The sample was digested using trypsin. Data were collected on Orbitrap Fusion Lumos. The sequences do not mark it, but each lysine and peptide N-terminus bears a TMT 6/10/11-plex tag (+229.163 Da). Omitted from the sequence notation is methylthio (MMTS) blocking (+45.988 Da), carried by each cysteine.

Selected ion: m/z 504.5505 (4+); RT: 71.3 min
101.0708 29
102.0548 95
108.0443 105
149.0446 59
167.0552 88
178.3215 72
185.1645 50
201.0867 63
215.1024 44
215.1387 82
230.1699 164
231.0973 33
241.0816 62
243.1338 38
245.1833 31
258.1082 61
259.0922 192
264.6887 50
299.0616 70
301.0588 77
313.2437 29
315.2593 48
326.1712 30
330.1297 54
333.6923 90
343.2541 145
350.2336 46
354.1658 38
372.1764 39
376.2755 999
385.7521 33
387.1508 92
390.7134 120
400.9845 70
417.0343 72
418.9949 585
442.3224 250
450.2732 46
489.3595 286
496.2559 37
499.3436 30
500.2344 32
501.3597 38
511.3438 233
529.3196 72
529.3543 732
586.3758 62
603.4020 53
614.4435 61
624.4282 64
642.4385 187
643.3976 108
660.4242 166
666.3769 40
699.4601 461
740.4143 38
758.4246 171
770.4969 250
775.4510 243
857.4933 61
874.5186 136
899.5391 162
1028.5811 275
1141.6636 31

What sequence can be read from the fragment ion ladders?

In neutral form, the 4+ precursor at m/z 504.5505 has a mass of 2014.173 Da.

y series | from C-terminus | start H2O + H+ (19.018):
y1 376.2755: +357.2577 = K(+229.16)
y2 489.3595: +113.0840 = L/I
y3 603.4020: +114.0425 = N
y4 660.4242: +57.0222 = G
y5 775.4510: +115.0268 = D
y6 874.5186: +99.0676 = V
From the final y ion to the whole peptide (MH+): 1140.66 = an open gap

Reading from the N-terminal end, the b series starts at a proton (1.007):
b1 343.2541: +342.2468 = L/I with the terminal +229.16
b2 442.3224: +99.0683 = V
b3 529.3543: +87.0319 = S
b4 642.4385: +113.0842 = L/I
b5 699.4601: +57.0216 = G
b6 770.4969: +71.0368 = A
b7 899.5391: +129.0422 = E
b8 1028.5811: +129.0420 = E
b9 1141.6636: +113.0825 = L/I

LVSIGAEEIVDGNLK matches; calculated mass 2014.172 Da. Caveat: nothing in these steps tells L from I.

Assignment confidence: very strong
Assignments: 102.0548 imm. E; 201.0867 int AE; 215.1024 int VD; 215.1387 int EI-28; 230.1699 tag ion; 231.0973 int EE-28; 241.0816 int EE-18; 243.1338 int EI; 245.1833 y2(2+); 258.1082 int GAE; 259.0922 int EE; 315.2593 a1; 330.1297 int AEE; 343.2541 b1; 354.1658 int EEI-18; 372.1764 int EEI; 376.2755 y1; 387.1508 int GAEE; 442.3224 b2; 489.3595 y2; 501.3597 a3; 511.3438 b3-18; 529.3543 b3; 586.3758 y3-17; 603.4020 y3; 614.4435 a4; 624.4282 b4-18; 642.4385 b4; 643.3976 y4-17; 660.4242 y4; 699.4601 b5; 758.4246 y5-17; 770.4969 b6; 775.4510 y5; 857.4933 y6-17; 874.5186 y6; 899.5391 b7; 1028.5811 b8; 1141.6636 b9